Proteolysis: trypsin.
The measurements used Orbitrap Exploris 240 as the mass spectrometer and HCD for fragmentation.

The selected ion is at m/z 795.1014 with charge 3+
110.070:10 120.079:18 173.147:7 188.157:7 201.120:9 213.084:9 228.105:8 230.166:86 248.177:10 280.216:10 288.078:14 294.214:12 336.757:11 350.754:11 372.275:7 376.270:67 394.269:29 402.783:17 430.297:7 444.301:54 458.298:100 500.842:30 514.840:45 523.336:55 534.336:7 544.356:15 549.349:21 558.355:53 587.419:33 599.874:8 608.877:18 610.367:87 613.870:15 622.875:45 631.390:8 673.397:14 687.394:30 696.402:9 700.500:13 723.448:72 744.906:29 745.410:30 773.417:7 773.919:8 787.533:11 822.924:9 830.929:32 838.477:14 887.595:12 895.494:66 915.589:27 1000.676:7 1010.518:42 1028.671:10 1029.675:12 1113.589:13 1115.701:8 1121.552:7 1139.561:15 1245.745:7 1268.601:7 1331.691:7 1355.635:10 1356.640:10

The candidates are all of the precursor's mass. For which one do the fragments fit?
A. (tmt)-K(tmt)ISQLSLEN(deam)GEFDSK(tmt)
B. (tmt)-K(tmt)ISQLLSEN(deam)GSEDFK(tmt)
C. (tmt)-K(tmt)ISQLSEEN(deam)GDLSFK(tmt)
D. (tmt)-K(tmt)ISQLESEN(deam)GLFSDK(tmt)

C; (tmt)-K(tmt)ISQLSEEN(deam)GDLSFK(tmt).

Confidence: 99%
Peak annotations: 120.08: imm. F | 201.12: int(IS) | 230.17: whole tag | 288.08: int(N(deam)GD) | 294.21: b1²⁺ | 350.75: b2²⁺ | 376.27: y1 | 394.27: b3²⁺ | 458.30: b4²⁺ | 514.84: b5²⁺ | 523.34: y2 | 549.35: b6-H2O²⁺ | 558.36: b6²⁺ | 587.42: b1 | 610.37: y3 | 613.87: b7-H2O²⁺ | 622.88: b7²⁺ | 687.39: b8²⁺ | 700.50: b2 | 723.45: y4 | 744.91: b9²⁺ | 745.41: b9²⁺+i | 773.42: b10²⁺ | 773.92: b10²⁺+i | 787.53: b3 | 830.93: b11²⁺ | 838.48: y5 | 887.60: a4 | 895.49: y6 | 915.59: b4 | 1000.68: a5 | 1010.52: y7 | 1028.67: b5 | 1029.68: b5+i | 1115.70: b6 | 1121.55: y8-H2O | 1139.56: y8 | 1268.60: y9 | 1355.64: y10 | 1356.64: y10+i